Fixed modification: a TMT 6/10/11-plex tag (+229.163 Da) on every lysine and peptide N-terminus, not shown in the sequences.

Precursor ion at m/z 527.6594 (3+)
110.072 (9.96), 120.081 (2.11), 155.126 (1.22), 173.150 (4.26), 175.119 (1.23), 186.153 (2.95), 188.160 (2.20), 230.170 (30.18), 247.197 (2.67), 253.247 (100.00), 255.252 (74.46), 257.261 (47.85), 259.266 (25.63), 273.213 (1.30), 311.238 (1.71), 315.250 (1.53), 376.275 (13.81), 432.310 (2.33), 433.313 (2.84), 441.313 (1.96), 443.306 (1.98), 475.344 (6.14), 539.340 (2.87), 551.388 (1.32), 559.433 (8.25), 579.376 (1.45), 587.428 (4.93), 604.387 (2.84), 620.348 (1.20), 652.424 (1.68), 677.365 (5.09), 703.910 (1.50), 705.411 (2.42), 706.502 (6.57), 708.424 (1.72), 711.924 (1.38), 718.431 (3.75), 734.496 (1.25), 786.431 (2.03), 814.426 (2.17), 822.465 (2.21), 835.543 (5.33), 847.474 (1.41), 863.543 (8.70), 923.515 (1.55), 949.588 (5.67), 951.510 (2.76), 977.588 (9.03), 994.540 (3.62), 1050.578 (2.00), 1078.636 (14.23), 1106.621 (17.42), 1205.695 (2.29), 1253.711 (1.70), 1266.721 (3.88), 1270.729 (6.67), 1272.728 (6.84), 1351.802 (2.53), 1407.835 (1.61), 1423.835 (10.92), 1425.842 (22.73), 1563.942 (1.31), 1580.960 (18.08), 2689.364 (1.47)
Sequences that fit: {"KFENEVK": "99%"}
PTMs: only the fixed ones
Elemental formula: C64[13C]12H124N13[15N]3O19
Calculated monoisotopic mass: 1579.9542 Da
Explained intensity: 30%
Bond coverage: 6 of 6
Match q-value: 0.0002
Source protein: asparagine--tRNA ligase (KIW84_070547, A0A9D4VGH7)
Measured neutral mass: 1579.956 Da
Fragment ions: {"imm F": 120.081, "intact tag": 230.170, "y1+": 376.275, "y2+": 475.344, "a1+": 559.433, "b1+": 587.428, "y3+": 604.387, "a2+": 706.502, "y4+": 718.431, "b2+": 734.496, "a3+": 835.543, "y5+": 847.474, "b3+": 863.543, "a4+": 949.588, "b4+": 977.588, "y6+": 994.540, "a5+": 1078.636, "b5+": 1106.621, "b6+": 1205.695, "p+": 1580.960}

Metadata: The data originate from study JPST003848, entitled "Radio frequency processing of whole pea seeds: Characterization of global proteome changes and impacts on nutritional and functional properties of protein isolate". The sample comes from Lathyrus oleraceus subsp. oleraceus. Conditions of this sample: material: seed protein isolate. The protein sample was treated with trypsin for digestion. Analysis was carried out on Q Exactive.